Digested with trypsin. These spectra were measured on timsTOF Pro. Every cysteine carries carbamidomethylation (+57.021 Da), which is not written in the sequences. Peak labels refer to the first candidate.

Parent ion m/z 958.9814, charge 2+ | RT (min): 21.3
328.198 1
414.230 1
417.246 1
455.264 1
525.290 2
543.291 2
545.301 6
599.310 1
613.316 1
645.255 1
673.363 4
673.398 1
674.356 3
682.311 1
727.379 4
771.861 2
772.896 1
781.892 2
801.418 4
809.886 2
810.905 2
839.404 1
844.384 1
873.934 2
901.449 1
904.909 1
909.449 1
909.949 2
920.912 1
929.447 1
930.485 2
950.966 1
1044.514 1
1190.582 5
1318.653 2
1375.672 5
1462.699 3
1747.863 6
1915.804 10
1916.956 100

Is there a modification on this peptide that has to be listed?
None.

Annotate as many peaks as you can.
417.25 -> y(3); 455.26 -> b(5); 545.30 -> y(4); 599.31 -> b(7); 673.36 -> y(5); 727.38 -> b(8); 801.42 -> y(6); 809.89 -> y(14)++; 873.93 -> y(15)++; 909.45 -> y(16)++; 909.95 -> y(16)++ M+1; 1190.58 -> y(9); 1318.65 -> y(10); 1375.67 -> y(11); 1462.70 -> y(12); 1916.96 -> p

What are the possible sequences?
VAQGVSGQFNQQQQEIR, 99%

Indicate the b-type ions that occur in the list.
b5, b7 and b8.

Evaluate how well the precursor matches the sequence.
Calculated m/z: 958.9823; error: -0.9 ppm.

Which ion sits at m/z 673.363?
The peak at m/z 673.363 is the ion y(5), which here means the last 5 residues (QQEIR), charge 1+.

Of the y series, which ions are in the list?
y3, y4, y5, y6, y9, y10, y11, y12, y14, y15 and y16.